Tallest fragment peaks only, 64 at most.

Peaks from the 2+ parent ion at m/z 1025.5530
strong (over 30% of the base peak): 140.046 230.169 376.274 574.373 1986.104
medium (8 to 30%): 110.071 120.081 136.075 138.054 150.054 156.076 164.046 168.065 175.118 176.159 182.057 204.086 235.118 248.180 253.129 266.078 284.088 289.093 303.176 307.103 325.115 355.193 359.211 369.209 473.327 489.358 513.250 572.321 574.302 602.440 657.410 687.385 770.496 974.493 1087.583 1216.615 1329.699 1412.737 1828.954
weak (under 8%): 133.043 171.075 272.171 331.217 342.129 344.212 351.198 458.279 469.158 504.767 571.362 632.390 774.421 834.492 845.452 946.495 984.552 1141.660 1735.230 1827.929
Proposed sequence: [TMT6plex]-ESQISAEIELM[Oxidation]PTK[TMT6plex]
ID confidence: 0.90
Lower-ranked matches: none found
Molecular formula: C83[13C]8H154N18[15N]2O30S
Mass error: -7.6 ppm
Intensity explained: 35%
Bonds covered: 11 of 13
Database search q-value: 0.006
Organism: Nematostella vectensis
Observed mass: 2049.091 Da
Residues whose order the peaks leave open: S2-Q3, P12-T13
Assignments:
whole tag	230.169
a1	331.217
b1	359.211
y1	376.274
b3	574.302
y3	574.373
y4-CH4SO	657.410
b4	687.385
y5-CH4SO	770.496
b5	774.421
y5	834.492
b6	845.452
a7	946.495
b7	974.493
b8	1087.583
y8-CH4SO	1141.660
b9	1216.615
b10	1329.699
b11-CH4SO	1412.737

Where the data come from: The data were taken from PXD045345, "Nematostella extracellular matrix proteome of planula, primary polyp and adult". Sample origin: Nematostella vectensis. Experimental condition: material: decellularized mesoglea (extracellular matrix). Digestion protease: trypsin. The data come from Q Exactive.